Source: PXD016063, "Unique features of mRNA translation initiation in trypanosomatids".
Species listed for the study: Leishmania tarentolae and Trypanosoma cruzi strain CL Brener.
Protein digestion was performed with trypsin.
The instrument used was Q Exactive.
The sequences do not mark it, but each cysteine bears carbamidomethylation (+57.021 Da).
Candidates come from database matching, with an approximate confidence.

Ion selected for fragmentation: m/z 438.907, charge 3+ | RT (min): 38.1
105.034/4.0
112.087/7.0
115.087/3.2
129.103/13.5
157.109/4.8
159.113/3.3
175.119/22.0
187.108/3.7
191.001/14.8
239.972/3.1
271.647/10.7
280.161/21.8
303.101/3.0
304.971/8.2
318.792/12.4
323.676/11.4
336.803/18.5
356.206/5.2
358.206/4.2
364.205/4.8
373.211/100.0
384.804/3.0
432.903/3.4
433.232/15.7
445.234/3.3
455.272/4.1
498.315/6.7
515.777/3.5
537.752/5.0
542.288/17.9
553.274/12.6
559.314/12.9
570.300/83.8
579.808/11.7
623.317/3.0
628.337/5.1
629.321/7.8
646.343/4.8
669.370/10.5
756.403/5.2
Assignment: RQAVDVSPMRR
Confidence in the match: 99%
Calculated monoisotopic mass: 1313.6986 Da | Cleavages seen: 8 of 10 | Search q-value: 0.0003 | Neutral mass: 1313.699 Da | Order not fixed by the main ion series: P8-R10
Peak labels: 112.087 imm(R-NH3); 157.109 y1-H2O; 159.113 int. VS-CO; 175.119 y1; 187.108 int. VS; 271.647 y4-NH3²⁺; 280.161 y4²⁺; 323.676 y5²⁺; 356.206 b3; 364.205 y6-H2O²⁺; 373.211 y6²⁺; 432.903 precursor-H2O³⁺; 433.232 precursor-NH3³⁺; 445.234 y3-NH3; 455.272 b4; 515.777 y9²⁺; 542.288 y4-NH3; 553.274 b5-NH3; 559.314 y4; 570.300 b5; 579.808 y10²⁺; 628.337 y5-H2O; 629.321 y5-NH3; 646.343 y5; 669.370 b6; 756.403 b7